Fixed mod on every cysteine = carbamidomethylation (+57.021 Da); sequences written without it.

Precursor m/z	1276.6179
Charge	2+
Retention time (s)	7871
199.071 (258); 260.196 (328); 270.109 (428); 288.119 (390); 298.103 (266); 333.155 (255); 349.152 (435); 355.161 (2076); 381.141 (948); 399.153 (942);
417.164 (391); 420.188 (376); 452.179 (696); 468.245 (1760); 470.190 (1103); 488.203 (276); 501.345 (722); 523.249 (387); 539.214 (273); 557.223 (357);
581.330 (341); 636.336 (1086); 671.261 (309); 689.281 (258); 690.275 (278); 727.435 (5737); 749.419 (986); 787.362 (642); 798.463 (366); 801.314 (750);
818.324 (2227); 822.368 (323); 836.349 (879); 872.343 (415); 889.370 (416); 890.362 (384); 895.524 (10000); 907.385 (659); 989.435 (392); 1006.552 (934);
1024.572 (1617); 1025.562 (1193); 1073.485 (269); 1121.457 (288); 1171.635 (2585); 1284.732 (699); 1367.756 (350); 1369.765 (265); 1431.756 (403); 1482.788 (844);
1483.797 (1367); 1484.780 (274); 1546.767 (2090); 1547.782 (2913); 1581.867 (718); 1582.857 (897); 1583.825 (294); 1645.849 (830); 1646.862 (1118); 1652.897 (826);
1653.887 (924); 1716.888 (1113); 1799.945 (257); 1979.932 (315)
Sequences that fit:
- EADTASNFAVDM(ox)IFEPAPEQIIK (confident)
PTMs: oxidation on M12 | Elemental formula: C113H174N26O39S | Monoisotopic mass: 2551.2152 Da | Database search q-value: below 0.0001 | Taxon: Bdellovibrio bacteriovorus | Neutral mass: 2551.221 Da | Order not shown by the fragments: E1-T4, S6-N7, P18-E19, Q20-I21, I22-K23
Assignments: y2 = 260.196, a3 = 288.119, b3-H2O = 298.103, NFA internal = 333.155, SNF internal = 349.152, PEQ internal = 355.161, b4-H2O = 399.153, b4 = 417.164, ASNF internal = 420.188, PEQI internal = 468.245, b5-H2O = 470.190, b5 = 488.203, y4 = 501.345, PAPEQ internal = 523.249, b6-H2O = 557.223, PEQII internal = 581.330, PAPEQI internal = 636.336, b7-H2O = 671.261, b7 = 689.281, y6 = 727.435, y7 = 798.463, b8-H2O = 818.324, b8 = 836.349, b9-H2O = 889.370, b9-NH3 = 890.362, y8 = 895.524, b9 = 907.385, b10-NH3 = 989.435, y9-H2O = 1006.552, y9 = 1024.572, b11 = 1121.457, y10 = 1171.635, y11 = 1284.732, y12-CH4SO = 1367.756, y12 = 1431.756, y13-CH4SO = 1482.788, y13-CH4SO M+1 = 1483.797, y13 = 1546.767, y13 M+1 = 1547.782, y14 = 1645.849, y14 M+1 = 1646.862, y15-CH4SO = 1652.897, y15-CH4SO M+1 = 1653.887, y15 = 1716.888

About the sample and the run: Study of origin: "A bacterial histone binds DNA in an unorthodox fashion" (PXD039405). Conditions of this sample: organism: Bdellovibrio bacteriovorus; material: cells; extract: whole cell extract; method: Q Exactive, HCD, 120 min gradient. Protease used: trypsin. The spectra were recorded with HCD fragmentation.